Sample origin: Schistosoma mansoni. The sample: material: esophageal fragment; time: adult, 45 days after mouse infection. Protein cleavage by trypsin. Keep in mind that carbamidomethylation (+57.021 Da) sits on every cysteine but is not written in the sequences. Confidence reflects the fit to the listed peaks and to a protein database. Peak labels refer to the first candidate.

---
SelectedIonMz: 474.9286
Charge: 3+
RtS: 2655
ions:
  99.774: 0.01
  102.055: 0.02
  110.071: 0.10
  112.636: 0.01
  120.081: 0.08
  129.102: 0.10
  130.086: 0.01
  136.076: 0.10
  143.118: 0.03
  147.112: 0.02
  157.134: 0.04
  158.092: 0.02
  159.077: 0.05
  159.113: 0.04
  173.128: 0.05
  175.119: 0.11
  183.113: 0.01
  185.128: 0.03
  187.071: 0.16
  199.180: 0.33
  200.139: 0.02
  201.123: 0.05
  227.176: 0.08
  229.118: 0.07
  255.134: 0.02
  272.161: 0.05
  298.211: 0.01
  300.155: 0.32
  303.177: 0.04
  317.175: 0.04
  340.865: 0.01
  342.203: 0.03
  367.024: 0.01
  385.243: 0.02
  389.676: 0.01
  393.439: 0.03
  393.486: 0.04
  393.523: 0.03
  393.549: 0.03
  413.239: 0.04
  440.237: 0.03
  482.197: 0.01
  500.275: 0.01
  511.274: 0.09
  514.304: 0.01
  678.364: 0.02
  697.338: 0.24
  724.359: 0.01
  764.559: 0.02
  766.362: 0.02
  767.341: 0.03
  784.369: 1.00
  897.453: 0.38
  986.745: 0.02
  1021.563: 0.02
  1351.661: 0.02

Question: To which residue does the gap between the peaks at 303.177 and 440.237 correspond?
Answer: Taking the difference yields 137.060, in agreement with histidine (H), residue mass 137.059.

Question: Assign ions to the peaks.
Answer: 175.119 y1; 303.177 y2; 440.237 y3; 511.274 y4; 697.338 y6; 784.369 y7; 897.453 y8; 227.176 b2; 342.203 b3; 413.239 b4; 158.092 y1-NH3; 766.362 y7-H2O; 767.341 y7-NH3; 199.180 a2; 385.243 a4; 157.134 int AL-CO; 159.077 int DA-CO; 173.128 int IS-CO; 183.113 int IS-H2O; 185.128 int AL; 187.071 int DA; 201.123 int IS; 229.118 int LD; 298.211 int ALI; 300.155 int LDA; 102.055 immonium E; 110.071 immonium H

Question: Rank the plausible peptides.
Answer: ILDALISGEAHQR (99%)